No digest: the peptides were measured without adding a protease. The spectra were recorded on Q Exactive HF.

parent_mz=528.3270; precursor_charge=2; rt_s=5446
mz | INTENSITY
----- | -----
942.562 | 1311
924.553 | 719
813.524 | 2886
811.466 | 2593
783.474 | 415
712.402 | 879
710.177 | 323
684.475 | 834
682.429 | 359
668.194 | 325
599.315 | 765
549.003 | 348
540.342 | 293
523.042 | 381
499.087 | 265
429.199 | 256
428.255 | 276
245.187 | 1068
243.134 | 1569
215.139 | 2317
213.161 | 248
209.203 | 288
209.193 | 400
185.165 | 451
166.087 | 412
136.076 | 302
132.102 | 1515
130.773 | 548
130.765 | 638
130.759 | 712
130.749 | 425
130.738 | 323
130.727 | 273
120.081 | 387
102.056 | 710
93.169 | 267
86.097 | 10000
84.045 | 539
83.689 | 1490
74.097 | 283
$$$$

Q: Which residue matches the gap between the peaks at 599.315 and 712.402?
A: The spacing comes out at 113.087. That corresponds to leucine or isoleucine (L/I), residue mass 113.084.

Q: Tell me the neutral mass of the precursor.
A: The neutral mass is 1054.639 Da, from (m/z − 1.00728) × 2.

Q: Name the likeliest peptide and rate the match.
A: LEEARLVLL
Estimated confidence: very high

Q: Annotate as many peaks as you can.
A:
86.097 imm. L/I
813.524 y7
811.466 b7
215.139 a2
243.134 b2
132.102 y1
942.562 y8
245.187 y2
712.402 b6
684.475 y6
599.315 b5
924.553 b8
102.056 imm. E
84.045 imm. E-H2O
185.165 internal LV-CO
783.474 a7
213.161 internal LV

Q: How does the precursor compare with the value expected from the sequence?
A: The calculated m/z is 528.3266, so the error is +0.8 ppm.

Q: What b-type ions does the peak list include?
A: b2, b5, b6, b7 and b8.

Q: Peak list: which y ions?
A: y1, y2, y6, y7 and y8.

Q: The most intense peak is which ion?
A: m/z 86.097, ion imm. L/I, the immonium ion of leucine or isoleucine.